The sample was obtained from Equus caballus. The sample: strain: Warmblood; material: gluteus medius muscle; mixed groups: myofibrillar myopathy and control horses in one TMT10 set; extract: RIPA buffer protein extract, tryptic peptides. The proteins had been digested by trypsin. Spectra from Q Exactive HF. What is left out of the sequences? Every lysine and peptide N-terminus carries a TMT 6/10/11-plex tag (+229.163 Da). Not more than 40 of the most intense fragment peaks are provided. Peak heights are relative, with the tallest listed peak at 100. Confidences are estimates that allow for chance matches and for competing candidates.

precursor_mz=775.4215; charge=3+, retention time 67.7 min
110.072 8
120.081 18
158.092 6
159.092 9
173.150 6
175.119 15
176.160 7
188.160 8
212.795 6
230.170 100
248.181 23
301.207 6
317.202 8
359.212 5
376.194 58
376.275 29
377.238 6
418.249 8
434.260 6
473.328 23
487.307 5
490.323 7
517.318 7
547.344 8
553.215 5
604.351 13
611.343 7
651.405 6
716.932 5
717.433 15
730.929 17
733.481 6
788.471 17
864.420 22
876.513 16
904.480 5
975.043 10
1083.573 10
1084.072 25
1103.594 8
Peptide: STVSLAWEKPLYDGGSR
Conf.: 99%
Other contenders: none in contention
PTMs: only the fixed ones; Monoisotopic mass: 2323.2578 Da; Precursor error: -6.5 ppm; Intensity explained: 57%; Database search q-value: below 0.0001; Measured neutral mass: 2323.243 Da; Residues the ladder does not order: W7-E8, P10-D13, G14-S16
What each peak is: 175.119 (y1+ +R), 376.194 (y4+ +GGS), 864.420 (y8+), 611.343 (y9++ +K), 904.480 (y14++), 317.202 (b1+ +S), 418.249 (b2+ +T), 517.318 (b3+ +V), 604.351 (b4+ +S), 717.433 (b5+ +L), 788.471 (b6+ +A), 1103.594 (b8+ +WE), 730.929 (b9++ +K), 975.043 (b13++), 158.092 (y1-NH3+), 159.092 (imm W), 230.170 (tag ion)